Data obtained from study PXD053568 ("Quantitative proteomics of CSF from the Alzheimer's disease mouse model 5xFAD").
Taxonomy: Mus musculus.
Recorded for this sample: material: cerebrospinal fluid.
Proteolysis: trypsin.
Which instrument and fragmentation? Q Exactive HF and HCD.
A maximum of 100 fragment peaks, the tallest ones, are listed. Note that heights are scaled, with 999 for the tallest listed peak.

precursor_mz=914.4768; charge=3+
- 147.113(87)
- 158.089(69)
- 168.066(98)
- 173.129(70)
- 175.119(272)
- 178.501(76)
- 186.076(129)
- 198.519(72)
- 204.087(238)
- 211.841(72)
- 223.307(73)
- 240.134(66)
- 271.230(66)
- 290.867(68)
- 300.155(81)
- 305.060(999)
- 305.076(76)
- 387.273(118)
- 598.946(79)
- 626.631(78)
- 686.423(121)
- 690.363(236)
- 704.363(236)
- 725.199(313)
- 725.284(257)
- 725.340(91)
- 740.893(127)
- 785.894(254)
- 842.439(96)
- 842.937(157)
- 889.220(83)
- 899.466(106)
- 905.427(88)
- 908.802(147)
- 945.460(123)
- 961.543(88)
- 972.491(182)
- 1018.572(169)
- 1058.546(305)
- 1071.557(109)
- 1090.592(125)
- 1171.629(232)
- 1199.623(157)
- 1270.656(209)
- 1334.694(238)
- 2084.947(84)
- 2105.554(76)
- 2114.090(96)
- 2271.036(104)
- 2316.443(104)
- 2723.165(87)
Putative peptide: LRC(+57.02)EQTLAVQAHYILNDEAVLER - 0.90
Precursor mass error: +4.3 ppm
Bonds covered: 9 of 22
From protein: Alpha-2-macroglobulin-P (A2m, Q6GQT1)
Species: Mus musculus
Precursor neutral mass: 2740.409 Da
Annotation: 1058.546 is y9 | 175.119 is y1 | 785.894 is b13++ | 1334.694 is y11 | 704.363 is b12++ | 1171.629 is y10 | 1270.656 is b11 | 972.491 is b8 | 1199.623 is b10 | 842.937 is b14++ M+1 | 908.802 is precursor-NH3+++ | 945.460 is y8 | 1071.557 is b9 | 842.439 is b14++ | 300.155 is internal EAV | 158.089 is y1-NH3